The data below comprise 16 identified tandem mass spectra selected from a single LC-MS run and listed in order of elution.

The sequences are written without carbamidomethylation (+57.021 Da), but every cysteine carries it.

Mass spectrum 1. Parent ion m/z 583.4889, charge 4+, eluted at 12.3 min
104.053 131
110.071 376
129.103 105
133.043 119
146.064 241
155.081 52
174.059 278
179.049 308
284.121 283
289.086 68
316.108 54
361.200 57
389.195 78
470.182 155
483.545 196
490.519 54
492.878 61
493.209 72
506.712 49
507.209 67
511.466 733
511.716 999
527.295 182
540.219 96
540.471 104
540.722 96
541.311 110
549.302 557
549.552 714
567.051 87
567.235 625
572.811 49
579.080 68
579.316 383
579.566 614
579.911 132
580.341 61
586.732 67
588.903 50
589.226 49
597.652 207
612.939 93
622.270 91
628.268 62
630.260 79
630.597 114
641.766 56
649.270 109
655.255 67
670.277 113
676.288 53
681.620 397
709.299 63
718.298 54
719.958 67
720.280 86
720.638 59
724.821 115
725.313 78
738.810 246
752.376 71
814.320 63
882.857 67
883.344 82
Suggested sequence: (+42.01)-MDPGPKGHCHCGGHGHPPGHC (firm)
Modified residues: acetylation on the N-terminus; Formula: C94H135N35O28S4; Calculated monoisotopic mass: 2329.9099 Da; Measured neutral mass: 2329.926 Da; Order not fixed by the main ion series: P5-H8, G12-G15, P18-G19
Identified fragments: 179.05 y1; 316.11 y2; 470.18 y4; 567.24 y5; 284.12 y5(2+); 506.71 y10(2+); 586.73 y11(2+); 655.26 y12(2+); 490.52 y13(3+); 630.26 y17(3+); 649.27 y18(3+); 681.62 y19(3+); 511.47 y19(4+); 719.96 y20(3+); 540.22 y20(4+); 174.06 b1; 289.09 b2; 511.72 b9(2+); 814.32 b15(2+); 882.86 b16(2+); 588.90 b16(3+); 718.30 b20(3+); 146.06 a1; 155.08 internal PG; 389.20 internal GHPP; 104.05 immonium M; 110.07 immonium H; 133.04 immonium C(cam); 540.47 y20(4+)+i; 540.72 y20(4+)+2i; 630.60 y17(3+)+i

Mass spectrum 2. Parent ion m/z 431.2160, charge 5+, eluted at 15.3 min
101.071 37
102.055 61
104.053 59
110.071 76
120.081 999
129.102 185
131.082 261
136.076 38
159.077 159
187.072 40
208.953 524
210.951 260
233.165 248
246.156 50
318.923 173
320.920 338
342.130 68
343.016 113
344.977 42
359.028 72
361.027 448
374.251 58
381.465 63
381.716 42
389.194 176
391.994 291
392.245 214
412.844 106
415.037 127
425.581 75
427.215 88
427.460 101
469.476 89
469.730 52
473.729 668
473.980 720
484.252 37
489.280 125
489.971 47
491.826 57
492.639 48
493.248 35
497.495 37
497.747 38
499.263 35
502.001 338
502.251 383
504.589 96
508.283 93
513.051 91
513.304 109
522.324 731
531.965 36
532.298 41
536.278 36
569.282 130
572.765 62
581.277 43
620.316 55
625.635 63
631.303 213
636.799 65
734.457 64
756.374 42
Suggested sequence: FLGEGHHRVQENQMDKAR (good)
Modified residues: none; Formula: C90H142N32O28S; Calculated monoisotopic mass: 2151.0392 Da; Measured neutral mass: 2151.044 Da; Order not fixed by the main ion series: F1-L2, G3-E4, G5-H6, H7-Q13, A17-R18
Identified fragments: 246.16 y2; 374.25 y3; 489.28 y4; 620.32 y5; 756.37 y12(2+); 504.59 y12(3+); 569.28 y14(3+); 631.30 y16(3+); 233.17 a2; 101.07 immonium Q; 102.06 immonium E; 104.05 immonium M; 110.07 immonium H; 120.08 immonium F

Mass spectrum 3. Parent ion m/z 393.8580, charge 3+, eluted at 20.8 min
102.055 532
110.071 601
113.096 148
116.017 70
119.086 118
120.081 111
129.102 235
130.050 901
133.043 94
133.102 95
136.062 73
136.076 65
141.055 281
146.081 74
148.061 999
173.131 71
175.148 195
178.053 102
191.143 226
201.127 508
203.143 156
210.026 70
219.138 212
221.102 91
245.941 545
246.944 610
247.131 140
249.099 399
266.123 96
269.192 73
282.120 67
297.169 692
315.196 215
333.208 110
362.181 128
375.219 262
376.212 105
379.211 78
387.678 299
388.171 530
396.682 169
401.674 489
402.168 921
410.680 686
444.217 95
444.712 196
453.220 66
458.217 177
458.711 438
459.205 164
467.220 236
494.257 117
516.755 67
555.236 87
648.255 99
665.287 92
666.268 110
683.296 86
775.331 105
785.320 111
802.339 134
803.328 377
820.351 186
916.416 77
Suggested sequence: QHLCGSHLVE (firm)
Modified residues: only the fixed ones; Formula: C49H78N16O16S; Calculated monoisotopic mass: 1178.5502 Da; Measured neutral mass: 1178.552 Da; Order not fixed by the main ion series: Q1-H2, C4-S6
Identified fragments: 148.06 y1; 247.13 y2; 266.12 b2; 379.21 b3; 683.30 b6; 820.35 b7; 410.68 b7(2+); 467.22 b8(2+); 516.76 b9(2+); 130.05 y1-18; 249.10 b2-17; 362.18 b3-17; 665.29 b6-18; 666.27 b6-17; 802.34 b7-18; 803.33 b7-17; 401.67 b7-18(2+); 402.17 b7-17(2+); 916.42 b8-17; 458.22 b8-18(2+); 458.71 b8-17(2+); 282.12 internal GSH; 102.06 immonium E; 110.07 immonium H; 133.04 immonium C(cam)

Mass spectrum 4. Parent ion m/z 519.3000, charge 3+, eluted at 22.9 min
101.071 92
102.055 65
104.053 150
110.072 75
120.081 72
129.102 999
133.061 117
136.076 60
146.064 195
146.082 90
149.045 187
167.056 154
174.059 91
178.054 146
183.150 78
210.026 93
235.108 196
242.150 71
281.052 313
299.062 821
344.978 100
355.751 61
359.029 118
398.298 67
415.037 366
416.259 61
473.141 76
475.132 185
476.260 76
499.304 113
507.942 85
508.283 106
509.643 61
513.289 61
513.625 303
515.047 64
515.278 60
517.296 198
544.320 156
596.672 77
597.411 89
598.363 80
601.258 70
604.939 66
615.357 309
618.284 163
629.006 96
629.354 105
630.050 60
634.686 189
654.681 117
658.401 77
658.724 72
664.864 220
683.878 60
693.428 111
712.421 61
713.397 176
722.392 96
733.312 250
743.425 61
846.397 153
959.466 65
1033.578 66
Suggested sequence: KVIQKILDGGNKEN (good)
Modified residues: none; Formula: C67H118N20O22; Calculated monoisotopic mass: 1554.8730 Da; Measured neutral mass: 1554.878 Da; Order not fixed by the main ion series: K1-V2, I3-K5, G9-E13
Identified fragments: 133.06 y1; 618.28 y6; 733.31 y7; 846.40 y8; 664.86 y12(2+); 597.41 b5; 355.75 b6(2+); 712.42 b13(2+); 601.26 y6-17; 513.29 prec-18(3+); 513.63 prec-17(3+); 101.07 immonium Q; 102.06 immonium E

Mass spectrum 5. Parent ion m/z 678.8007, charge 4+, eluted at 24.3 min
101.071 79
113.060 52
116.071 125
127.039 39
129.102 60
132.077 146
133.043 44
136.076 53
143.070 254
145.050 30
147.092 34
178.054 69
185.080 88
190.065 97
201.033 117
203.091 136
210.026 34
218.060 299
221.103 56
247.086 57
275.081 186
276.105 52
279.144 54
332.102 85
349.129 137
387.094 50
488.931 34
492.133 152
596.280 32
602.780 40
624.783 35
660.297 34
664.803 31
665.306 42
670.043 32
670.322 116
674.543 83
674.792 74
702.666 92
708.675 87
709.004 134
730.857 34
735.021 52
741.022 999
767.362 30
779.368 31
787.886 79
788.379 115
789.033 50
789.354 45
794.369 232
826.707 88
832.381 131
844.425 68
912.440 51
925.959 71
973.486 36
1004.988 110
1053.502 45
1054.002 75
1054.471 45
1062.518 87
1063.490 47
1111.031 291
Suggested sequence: GCNCPDGTYLNQKGECVRKAQCP (firm)
Modified residues: only the fixed ones; Formula: C108H174N36O38S4; Calculated monoisotopic mass: 2711.1673 Da; Measured neutral mass: 2711.174 Da; Order not fixed by the main ion series: G1-C2, G7-T8, Q12-K13, G14-Q21
Identified fragments: 116.07 y1; 276.11 y2; 602.78 y10(2+); 730.86 y12(2+); 787.89 y13(2+); 844.43 y14(2+); 925.96 y15(2+); 1004.99 y17(2+); 670.32 y17(3+); 1062.52 y18(2+); 708.68 y18(3+); 1111.03 y19(2+); 741.02 y19(3+); 794.37 y20(3+); 832.38 y21(3+); 218.06 b2; 332.10 b3; 492.13 b4; 779.37 y13-17(2+); 1053.50 y18-18(2+); 1054.00 y18-17(2+); 190.07 a2; 674.54 prec-17(4+); 247.09 internal CN-28; 275.08 internal CN; 101.07 immonium Q; 133.04 immonium C(cam); 136.08 immonium Y; 674.79 prec-17(4+)+i; 709.00 y18(3+)+i

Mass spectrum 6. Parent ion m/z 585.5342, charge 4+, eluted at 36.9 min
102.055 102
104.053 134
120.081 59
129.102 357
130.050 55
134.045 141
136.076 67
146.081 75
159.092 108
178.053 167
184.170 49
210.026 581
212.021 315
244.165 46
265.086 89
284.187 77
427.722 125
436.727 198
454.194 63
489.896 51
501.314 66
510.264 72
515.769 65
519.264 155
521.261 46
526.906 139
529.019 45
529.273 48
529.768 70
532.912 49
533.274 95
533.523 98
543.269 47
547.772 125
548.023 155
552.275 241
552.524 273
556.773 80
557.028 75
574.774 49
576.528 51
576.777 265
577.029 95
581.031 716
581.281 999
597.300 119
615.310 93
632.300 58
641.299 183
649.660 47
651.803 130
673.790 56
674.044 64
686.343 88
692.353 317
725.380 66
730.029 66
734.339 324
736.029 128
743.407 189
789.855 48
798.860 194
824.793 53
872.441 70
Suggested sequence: EERLSKEWEDSKRWSKMD (firm)
Modified residues: none; Formula: C100H155N29O34S; Calculated monoisotopic mass: 2338.1012 Da; Measured neutral mass: 2338.108 Da; Order not fixed by the main ion series: E1-S5, S11-K16
Identified fragments: 134.05 y1; 265.09 y2; 519.26 y8(2+); 576.78 y9(2+); 641.30 y10(2+); 734.34 y11(2+); 489.90 y11(3+); 798.86 y12(2+); 532.91 y12(3+); 615.31 b5; 743.41 b6; 872.44 b7; 436.73 b7(2+); 529.77 b8(2+); 651.80 b10(2+); 692.35 b16(3+); 736.03 b17(3+); 632.30 y10-18(2+); 789.86 y12-18(2+); 510.26 b4-18; 597.30 b5-18; 427.72 b7-18(2+); 102.06 a1; 581.03 prec-18(4+); 581.28 prec-17(4+); 104.05 immonium M; 159.09 immonium W

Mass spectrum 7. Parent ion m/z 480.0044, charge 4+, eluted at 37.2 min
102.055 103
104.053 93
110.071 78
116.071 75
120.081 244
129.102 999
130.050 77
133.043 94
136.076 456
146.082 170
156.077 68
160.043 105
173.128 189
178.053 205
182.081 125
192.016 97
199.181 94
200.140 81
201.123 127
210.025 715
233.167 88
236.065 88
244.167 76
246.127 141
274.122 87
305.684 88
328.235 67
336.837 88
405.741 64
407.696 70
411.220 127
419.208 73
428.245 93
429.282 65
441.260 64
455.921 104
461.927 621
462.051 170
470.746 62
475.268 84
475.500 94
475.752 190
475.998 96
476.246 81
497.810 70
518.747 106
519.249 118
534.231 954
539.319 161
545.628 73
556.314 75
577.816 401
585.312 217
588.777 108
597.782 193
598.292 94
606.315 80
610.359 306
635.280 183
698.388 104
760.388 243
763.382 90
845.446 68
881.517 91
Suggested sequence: FRDDTKCLASIAKKTY (firm)
Modified residues: only the fixed ones; Formula: C84H137N23O26S; Calculated monoisotopic mass: 1915.9826 Da; Measured neutral mass: 1915.988 Da; Order not fixed by the main ion series: F1-D3, C7-L8
Identified fragments: 182.08 y1; 411.22 y3; 539.32 y4; 610.36 y5; 305.68 y5(2+); 405.74 y7(2+); 881.52 y8; 441.26 y8(2+); 577.82 y10(2+); 428.25 y11(3+); 461.93 y12(3+); 419.21 b3; 534.23 b4; 635.28 b5; 763.38 b6; 518.75 b8(2+); 597.78 b10(2+); 545.63 b14(3+); 588.78 b10-18(2+); 475.50 prec-18(4+); 475.75 prec-17(4+); 173.13 internal SI-28; 200.14 internal AK; 201.12 internal SI; 246.13 internal CL-28; 274.12 internal CL; 328.24 internal AKK; 429.28 internal AKKT; 120.08 immonium F; 133.04 immonium C(cam); 136.08 immonium Y; 519.25 b8(2+)+i

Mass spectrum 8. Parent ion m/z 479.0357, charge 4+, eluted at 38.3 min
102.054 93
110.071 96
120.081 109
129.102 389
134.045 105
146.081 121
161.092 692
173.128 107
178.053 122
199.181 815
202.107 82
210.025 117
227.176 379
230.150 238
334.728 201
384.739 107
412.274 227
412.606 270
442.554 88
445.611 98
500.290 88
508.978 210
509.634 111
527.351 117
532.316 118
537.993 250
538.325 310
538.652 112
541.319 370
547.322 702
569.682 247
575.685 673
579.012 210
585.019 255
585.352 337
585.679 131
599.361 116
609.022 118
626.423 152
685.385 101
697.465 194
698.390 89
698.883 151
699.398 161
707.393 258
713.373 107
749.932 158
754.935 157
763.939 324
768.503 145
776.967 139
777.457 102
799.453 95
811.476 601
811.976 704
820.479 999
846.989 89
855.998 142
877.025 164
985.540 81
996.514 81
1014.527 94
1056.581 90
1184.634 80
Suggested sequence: LITKAVAASKERNGLSLAA (good)
Modified residues: none; Formula: C83H149N25O26; Calculated monoisotopic mass: 1912.1106 Da; Measured neutral mass: 1912.114 Da; Order not fixed by the main ion series: T3-A5, S9-L15
Identified fragments: 161.09 y2; 227.18 b2; 527.35 b5; 626.42 b6; 697.47 b7; 768.50 b8; 776.97 b15(2+); 820.48 b16(2+); 547.32 b16(3+); 877.03 b17(2+); 585.02 b17(3+); 685.39 y14-17(2+); 811.48 b16-18(2+); 811.98 b16-17(2+); 199.18 a2; 230.15 internal TK; 102.05 immonium E; 585.35 b17(3+)+i

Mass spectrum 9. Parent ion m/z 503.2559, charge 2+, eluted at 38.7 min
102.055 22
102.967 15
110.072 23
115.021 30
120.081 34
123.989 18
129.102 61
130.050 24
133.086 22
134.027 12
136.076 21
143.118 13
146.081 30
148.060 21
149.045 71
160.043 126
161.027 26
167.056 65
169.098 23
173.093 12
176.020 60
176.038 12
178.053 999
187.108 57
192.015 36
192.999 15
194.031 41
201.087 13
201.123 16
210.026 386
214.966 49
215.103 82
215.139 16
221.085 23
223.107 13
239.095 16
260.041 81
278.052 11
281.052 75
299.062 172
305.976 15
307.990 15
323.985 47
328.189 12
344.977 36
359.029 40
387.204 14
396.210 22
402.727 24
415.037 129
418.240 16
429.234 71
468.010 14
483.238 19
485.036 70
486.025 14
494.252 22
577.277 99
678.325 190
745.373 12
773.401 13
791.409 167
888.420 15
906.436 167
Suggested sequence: VDLTCRLE (firm)
Modified residues: only the fixed ones; Formula: C41H72N12O15S; Calculated monoisotopic mass: 1004.4961 Da; Measured neutral mass: 1004.497 Da; Order not fixed by the main ion series: C5-R6
Identified fragments: 148.06 y1; 577.28 y4; 678.33 y5; 791.41 y6; 396.21 y6(2+); 906.44 y7; 215.10 b2; 328.19 b3; 429.23 b4; 745.37 b6; 130.05 y1-18; 773.40 y6-18; 387.20 y6-18(2+); 888.42 y7-18; 187.11 a2; 494.25 prec-18(2+); 102.06 immonium E

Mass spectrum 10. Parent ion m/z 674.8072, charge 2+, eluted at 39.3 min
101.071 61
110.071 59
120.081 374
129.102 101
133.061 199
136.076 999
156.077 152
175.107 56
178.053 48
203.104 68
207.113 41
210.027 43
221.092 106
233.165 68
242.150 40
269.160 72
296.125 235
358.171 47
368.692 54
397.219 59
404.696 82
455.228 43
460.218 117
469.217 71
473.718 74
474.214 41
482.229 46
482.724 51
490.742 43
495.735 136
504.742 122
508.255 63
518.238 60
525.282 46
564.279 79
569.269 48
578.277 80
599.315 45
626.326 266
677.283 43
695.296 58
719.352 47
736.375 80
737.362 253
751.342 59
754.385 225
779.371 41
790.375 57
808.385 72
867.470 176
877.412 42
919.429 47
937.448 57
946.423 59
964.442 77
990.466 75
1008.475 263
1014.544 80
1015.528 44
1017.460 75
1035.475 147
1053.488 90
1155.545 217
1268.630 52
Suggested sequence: TTSGYAGGLSSAYGG (good)
Modified residues: none; Formula: C57H85N15O23; Calculated monoisotopic mass: 1347.5943 Da; Measured neutral mass: 1347.600 Da; Order not fixed by the main ion series: S3-G8, S10-A12
Identified fragments: 133.06 y2; 296.13 y3; 203.10 b2; 695.30 b8; 808.39 b9; 1053.49 b12; 790.38 b9-18; 877.41 b10-18; 964.44 b11-18; 1035.48 b12-18; 175.11 a2; 136.08 immonium Y

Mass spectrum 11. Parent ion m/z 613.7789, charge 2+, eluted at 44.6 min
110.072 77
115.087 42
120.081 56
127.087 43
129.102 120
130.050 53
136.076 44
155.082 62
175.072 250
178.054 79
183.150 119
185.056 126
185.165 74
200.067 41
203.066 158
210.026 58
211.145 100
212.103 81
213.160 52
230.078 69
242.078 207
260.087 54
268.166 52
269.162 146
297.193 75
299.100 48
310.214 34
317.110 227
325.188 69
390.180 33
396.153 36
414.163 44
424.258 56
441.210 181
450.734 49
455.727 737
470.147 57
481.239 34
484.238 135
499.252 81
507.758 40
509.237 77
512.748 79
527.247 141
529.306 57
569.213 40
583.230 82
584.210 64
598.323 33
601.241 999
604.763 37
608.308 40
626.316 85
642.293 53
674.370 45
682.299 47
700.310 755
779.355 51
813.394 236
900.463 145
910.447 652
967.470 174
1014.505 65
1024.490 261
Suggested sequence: DSGGPLVCGDHL (firm)
Modified residues: only the fixed ones; Formula: C50H79N15O19S; Calculated monoisotopic mass: 1225.5397 Da; Measured neutral mass: 1225.543 Da; Order not fixed by the main ion series: D1-S2, G9-D10, H11-L12
Identified fragments: 269.16 y2; 441.21 y4; 601.24 y5; 700.31 y6; 813.39 y7; 910.45 y8; 455.73 y8(2+); 967.47 y9; 484.24 y9(2+); 1024.49 y10; 512.75 y10(2+); 203.07 b2; 260.09 b3; 317.11 b4; 414.16 b5; 527.25 b6; 626.32 b7; 583.23 y5-18; 682.30 y6-18; 185.06 b2-18; 242.08 b3-18; 299.10 b4-18; 396.15 b5-18; 509.24 b6-18; 608.31 b7-18; 175.07 a2; 499.25 a6; 598.32 a7; 127.09 internal GP-28; 155.08 internal GP; 183.15 internal PL-28; 185.17 internal LV-28; 211.15 internal PL; 212.10 internal GGP; 213.16 internal LV; 268.17 internal GPL; 310.21 internal PLV; 325.19 internal GGPL; 470.15 internal CGDH; 642.29 internal PLVCGD; 110.07 immonium H

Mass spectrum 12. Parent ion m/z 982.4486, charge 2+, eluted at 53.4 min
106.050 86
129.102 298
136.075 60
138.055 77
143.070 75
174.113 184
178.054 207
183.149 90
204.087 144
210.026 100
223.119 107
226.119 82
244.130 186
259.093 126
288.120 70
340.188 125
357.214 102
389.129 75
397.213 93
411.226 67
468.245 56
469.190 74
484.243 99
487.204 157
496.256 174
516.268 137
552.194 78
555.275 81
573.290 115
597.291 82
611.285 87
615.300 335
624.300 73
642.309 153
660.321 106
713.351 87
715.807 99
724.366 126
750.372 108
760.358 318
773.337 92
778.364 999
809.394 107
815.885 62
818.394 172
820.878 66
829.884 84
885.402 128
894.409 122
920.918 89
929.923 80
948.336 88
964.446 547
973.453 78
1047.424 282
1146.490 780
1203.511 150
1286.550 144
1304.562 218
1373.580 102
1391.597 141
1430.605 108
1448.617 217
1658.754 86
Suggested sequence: DSGEYVCHVVGTSGPLEAS (good)
Modified residues: only the fixed ones; Formula: C82H126N22O32S; Calculated monoisotopic mass: 1962.8629 Da; Measured neutral mass: 1962.883 Da; Order not fixed by the main ion series: D1-E4, V6-V9
Identified fragments: 106.05 y1; 516.27 y5; 573.29 y6; 660.32 y7; 818.39 y9; 389.13 b4; 552.19 b5; 1047.42 b9; 1146.49 b10; 1203.51 b11; 1304.56 b12; 1391.60 b13; 1448.62 b14; 773.34 b15(2+); 1658.75 b16; 829.88 b16(2+); 894.41 b17(2+); 929.92 b18(2+); 288.12 y3-18; 555.28 y6-18; 642.31 y7-18; 1286.55 b12-18; 1373.58 b13-18; 1430.61 b14-18; 715.81 b14-18(2+); 820.88 b16-18(2+); 885.40 b17-18(2+); 920.92 b18-18(2+); 340.19 internal PLE; 357.21 internal VVGT; 397.21 internal GPLE; 411.23 internal PLEA; 136.08 immonium Y

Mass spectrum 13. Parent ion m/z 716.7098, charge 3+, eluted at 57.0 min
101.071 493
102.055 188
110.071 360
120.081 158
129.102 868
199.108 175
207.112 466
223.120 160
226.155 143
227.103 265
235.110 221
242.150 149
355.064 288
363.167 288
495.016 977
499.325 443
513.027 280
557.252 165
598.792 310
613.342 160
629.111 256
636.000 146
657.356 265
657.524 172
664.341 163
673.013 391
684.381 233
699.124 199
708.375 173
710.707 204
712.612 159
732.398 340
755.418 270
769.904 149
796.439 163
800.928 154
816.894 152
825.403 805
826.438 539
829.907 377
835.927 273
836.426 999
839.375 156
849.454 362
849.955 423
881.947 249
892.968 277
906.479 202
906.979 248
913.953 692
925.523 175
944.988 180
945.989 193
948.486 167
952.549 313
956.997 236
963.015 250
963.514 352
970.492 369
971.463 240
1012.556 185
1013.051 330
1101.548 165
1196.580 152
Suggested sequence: TGVKLPGGLEPKGELDCHQL (good)
Modified residues: only the fixed ones; Formula: C93H154N26O30S; Calculated monoisotopic mass: 2147.1045 Da; Measured neutral mass: 2147.108 Da; Order not fixed by the main ion series: T1-V3, P6-E10, P11-D16, C17-H18, Q19-L20
Identified fragments: 557.25 y4; 1196.58 y10; 598.79 y10(2+); 825.40 y15(2+); 881.95 y16(2+); 945.99 y17(2+); 499.33 b5; 952.55 b10; 796.44 b16(2+); 944.99 b18(2+); 242.15 y2-18; 816.89 y15-17(2+); 710.71 prec-18(3+); 101.07 immonium Q; 102.06 immonium E; 110.07 immonium H

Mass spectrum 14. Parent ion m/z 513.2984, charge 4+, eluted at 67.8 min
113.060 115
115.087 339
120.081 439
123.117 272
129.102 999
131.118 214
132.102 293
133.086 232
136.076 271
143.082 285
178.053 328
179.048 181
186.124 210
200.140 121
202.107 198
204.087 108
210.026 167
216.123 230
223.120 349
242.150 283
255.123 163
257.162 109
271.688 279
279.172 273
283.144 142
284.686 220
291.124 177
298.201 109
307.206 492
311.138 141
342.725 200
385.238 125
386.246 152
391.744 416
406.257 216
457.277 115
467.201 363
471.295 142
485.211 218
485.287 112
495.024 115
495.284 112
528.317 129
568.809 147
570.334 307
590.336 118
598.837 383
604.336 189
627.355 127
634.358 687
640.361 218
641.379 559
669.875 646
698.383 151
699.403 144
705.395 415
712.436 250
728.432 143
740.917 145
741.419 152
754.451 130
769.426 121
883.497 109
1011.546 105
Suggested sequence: LQKSLAAAAGKQELAKYFL (firm)
Modified residues: none; Formula: C95H156N24O26; Calculated monoisotopic mass: 2049.1623 Da; Measured neutral mass: 2049.164 Da; Order not fixed by the main ion series: L1-Q2, K3-S4, L5-A7, G10-K11, L14-A15, K16-Y17
Identified fragments: 132.10 y1; 279.17 y2; 570.33 y4; 754.45 y6; 883.50 y7; 1011.55 y8; 598.84 y10(2+); 634.36 y11(2+); 669.88 y12(2+); 242.15 b2; 457.28 b4; 712.44 b7; 740.92 b15(2+); 640.36 b18(3+); 257.16 internal AGK; 120.08 immonium F; 136.08 immonium Y; 741.42 b15(2+)+i

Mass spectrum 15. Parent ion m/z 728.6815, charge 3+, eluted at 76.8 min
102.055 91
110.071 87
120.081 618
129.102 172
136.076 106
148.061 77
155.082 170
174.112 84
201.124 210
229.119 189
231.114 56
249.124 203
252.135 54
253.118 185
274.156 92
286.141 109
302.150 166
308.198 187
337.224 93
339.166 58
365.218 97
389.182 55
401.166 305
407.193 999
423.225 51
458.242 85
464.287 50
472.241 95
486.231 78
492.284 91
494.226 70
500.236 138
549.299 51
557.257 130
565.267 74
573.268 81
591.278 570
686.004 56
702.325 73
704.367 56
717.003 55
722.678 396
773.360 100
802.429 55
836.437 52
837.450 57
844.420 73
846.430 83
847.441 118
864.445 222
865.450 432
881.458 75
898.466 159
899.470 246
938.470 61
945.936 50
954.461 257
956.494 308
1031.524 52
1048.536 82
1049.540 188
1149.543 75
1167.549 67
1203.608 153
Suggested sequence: EFGYSNRVVDLMAHMASKE (good)
Modified residues: none; Formula: C94H146N26O30S2; Calculated monoisotopic mass: 2183.0140 Da; Measured neutral mass: 2183.023 Da; Order not fixed by the main ion series: E1-F2, G3-Y4, S5-D10, L11-M12, M15-K18
Identified fragments: 148.06 y1; 565.27 y5; 702.33 y6; 773.36 y7; 844.42 y15(2+); 954.46 y17(2+); 1167.55 b10; 1149.54 b10-18; 945.94 b17-18(2+); 102.06 a1; 249.12 a2; 722.68 prec-18(3+); 110.07 immonium H; 120.08 immonium F; 136.08 immonium Y
Likely co-fragmented peptide: DLGDVGPPIPSPGFS (2+), giving 229.12 b2; 253.12 y2; 286.14 b3; 401.17 b4; 407.19 y4; 494.23 y5; 500.24 b5; 557.26 b6; 591.28 y6; 704.37 y7; 864.45 b9; 898.47 y9; 1048.54 b11

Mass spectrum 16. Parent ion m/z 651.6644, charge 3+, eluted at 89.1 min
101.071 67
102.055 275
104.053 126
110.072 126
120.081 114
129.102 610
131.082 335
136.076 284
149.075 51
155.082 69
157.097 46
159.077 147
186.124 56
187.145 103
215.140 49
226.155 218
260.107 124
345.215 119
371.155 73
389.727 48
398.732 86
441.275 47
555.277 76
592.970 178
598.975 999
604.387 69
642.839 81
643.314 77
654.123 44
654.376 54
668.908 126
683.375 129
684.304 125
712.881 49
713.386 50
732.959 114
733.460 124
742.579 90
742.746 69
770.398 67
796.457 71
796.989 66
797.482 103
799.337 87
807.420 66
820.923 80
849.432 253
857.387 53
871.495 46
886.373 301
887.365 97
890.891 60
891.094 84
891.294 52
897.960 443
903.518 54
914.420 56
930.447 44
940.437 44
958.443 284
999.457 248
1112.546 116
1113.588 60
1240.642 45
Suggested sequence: SAPGTDLAKILSDMRSQY (firm)
Modified residues: none; Formula: C83H137N23O29S; Calculated monoisotopic mass: 1951.9673 Da; Measured neutral mass: 1951.971 Da; Order not fixed by the main ion series: S1-A2, L7-A8, M14-Y18
Identified fragments: 684.30 y5; 799.34 y6; 886.37 y7; 999.46 y8; 1112.55 y9; 1240.64 y10; 712.88 y12(2+); 770.40 y13(2+); 820.92 y14(2+); 849.43 y15(2+); 897.96 y16(2+); 598.98 y16(3+); 159.08 b2; 131.08 a2; 371.16 internal PGTD; 555.28 internal PGTDLA; 101.07 immonium Q; 104.05 immonium M; 136.08 immonium Y; 713.39 y12(2+)+i

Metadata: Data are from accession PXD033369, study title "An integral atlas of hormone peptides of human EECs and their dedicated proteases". Sample from Homo sapiens. Human ileum-derived organoids with doxycycline-inducible NEUROG3 were differentiated into enteroendocrine cells to study prohormone processing. CRISPR-Cas9 knockouts of hormone-processing proteases (PCSK1, PCSK2, PCSK1/PCSK2, CPE, CPB1 and others) were compared with parental and wild-type sibling clones by peptidomics of intracellular lysates and stimulated secretomes, in technical triplicates. No protease was added before measurement. Note that the instrument was Orbitrap Exploris 480.